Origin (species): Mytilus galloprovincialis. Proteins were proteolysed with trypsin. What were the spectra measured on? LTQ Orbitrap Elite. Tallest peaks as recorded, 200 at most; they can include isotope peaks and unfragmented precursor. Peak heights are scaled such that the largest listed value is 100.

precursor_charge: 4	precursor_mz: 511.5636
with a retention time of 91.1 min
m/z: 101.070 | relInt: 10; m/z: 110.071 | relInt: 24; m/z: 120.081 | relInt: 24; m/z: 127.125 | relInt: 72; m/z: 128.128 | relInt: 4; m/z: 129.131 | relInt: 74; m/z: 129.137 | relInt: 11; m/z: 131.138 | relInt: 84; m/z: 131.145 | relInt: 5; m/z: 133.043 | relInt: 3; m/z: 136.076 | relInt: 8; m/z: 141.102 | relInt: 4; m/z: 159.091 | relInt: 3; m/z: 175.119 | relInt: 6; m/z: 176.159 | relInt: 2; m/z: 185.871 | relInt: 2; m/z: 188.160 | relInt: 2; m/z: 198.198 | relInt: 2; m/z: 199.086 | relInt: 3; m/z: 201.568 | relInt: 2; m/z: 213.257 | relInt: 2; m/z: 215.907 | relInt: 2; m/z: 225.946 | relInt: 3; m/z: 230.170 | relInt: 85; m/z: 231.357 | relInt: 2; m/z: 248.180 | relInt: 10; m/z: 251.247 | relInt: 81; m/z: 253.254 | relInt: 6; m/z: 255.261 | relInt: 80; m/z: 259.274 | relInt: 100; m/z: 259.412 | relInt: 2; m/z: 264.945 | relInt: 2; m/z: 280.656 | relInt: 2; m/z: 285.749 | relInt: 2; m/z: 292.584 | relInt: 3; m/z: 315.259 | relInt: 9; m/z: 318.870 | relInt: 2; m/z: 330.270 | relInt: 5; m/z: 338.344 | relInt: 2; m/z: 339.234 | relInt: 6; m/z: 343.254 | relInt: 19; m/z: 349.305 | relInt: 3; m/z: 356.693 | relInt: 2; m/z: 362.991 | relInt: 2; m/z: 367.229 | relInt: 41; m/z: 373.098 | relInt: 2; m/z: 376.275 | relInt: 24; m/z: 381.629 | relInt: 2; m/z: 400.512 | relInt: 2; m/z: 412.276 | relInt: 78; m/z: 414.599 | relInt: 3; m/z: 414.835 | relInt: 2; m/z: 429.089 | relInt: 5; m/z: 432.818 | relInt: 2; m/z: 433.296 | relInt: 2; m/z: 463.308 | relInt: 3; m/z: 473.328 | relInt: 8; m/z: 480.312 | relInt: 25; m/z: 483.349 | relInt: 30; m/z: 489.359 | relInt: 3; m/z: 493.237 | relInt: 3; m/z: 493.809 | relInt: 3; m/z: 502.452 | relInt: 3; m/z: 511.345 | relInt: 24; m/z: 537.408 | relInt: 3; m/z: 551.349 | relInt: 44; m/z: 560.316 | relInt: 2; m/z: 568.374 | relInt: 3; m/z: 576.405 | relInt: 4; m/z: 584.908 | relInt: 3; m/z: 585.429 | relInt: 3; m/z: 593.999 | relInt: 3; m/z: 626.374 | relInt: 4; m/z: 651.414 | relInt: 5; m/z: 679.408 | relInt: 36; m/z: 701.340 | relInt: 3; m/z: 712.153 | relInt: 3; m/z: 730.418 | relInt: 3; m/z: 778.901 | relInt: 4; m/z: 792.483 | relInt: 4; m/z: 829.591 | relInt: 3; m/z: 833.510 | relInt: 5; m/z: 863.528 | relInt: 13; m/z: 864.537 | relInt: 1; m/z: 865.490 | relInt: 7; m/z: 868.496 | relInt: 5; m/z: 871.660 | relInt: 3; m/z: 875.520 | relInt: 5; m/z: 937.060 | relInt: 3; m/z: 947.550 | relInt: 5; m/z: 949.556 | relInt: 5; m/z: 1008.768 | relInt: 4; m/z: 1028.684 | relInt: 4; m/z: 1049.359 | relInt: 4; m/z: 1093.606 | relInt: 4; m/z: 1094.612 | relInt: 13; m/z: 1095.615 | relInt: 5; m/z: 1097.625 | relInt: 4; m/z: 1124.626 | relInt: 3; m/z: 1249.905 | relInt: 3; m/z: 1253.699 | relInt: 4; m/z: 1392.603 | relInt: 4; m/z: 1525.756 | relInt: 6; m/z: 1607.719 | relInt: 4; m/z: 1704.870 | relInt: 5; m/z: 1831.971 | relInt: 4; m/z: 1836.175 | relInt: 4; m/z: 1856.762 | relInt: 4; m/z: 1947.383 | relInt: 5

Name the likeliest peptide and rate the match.
#1 [TMT6plex]-HLAQIFNEQK[TMT6plex]K[TMT6plex], 98%

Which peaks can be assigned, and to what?
m/z 376.28: y1
m/z 626.37: y6²⁺
m/z 367.23: b1
m/z 480.31: b2
m/z 551.35: b3
m/z 679.41: b4
m/z 339.23: a1
m/z 651.41: a4
m/z 101.07: immonium Q
m/z 110.07: immonium H
m/z 120.08: immonium F
m/z 230.17: tag ion
m/z 127.13: tag reporter
m/z 128.13: tag reporter
m/z 129.13: tag reporter
m/z 129.14: tag reporter
m/z 131.14: tag reporter
m/z 131.15: tag reporter

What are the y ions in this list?
y1 and y6.

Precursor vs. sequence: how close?
Calc. m/z 511.5634, error +0.4 ppm.